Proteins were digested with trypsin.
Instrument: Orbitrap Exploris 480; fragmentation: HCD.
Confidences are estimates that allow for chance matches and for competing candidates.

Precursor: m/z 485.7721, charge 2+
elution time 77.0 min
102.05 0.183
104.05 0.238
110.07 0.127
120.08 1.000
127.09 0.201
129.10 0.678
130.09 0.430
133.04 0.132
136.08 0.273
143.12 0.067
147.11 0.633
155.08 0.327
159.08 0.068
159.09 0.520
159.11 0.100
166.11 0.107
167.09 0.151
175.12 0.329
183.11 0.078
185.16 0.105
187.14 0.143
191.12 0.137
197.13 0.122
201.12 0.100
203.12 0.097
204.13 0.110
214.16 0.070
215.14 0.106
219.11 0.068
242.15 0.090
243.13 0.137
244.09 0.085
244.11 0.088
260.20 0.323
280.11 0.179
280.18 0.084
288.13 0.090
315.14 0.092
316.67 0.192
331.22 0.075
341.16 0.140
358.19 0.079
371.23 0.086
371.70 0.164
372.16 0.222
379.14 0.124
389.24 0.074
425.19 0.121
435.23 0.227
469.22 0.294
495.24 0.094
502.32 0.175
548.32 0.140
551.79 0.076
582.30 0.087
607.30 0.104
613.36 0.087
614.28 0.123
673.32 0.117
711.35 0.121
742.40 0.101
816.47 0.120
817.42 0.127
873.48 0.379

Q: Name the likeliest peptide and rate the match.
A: PGWQLEIK (confidence 0.99)

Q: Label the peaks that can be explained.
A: 147.11 (y1), 260.20 (y2), 389.24 (y3), 502.32 (y4), 816.47 (y6), 873.48 (y7), 155.08 (b2), 341.16 (b3), 469.22 (b4), 582.30 (b5), 711.35 (b6), 129.10 (y1-H2O), 130.09 (y1-NH3), 371.23 (y3-H2O), 613.36 (y5-NH3), 127.09 (a2), 102.05 (imm. E), 159.09 (imm. W)

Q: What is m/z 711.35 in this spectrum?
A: At m/z 711.35: b6, corresponding to the first 6 residues (PGWQLE), charge 1+.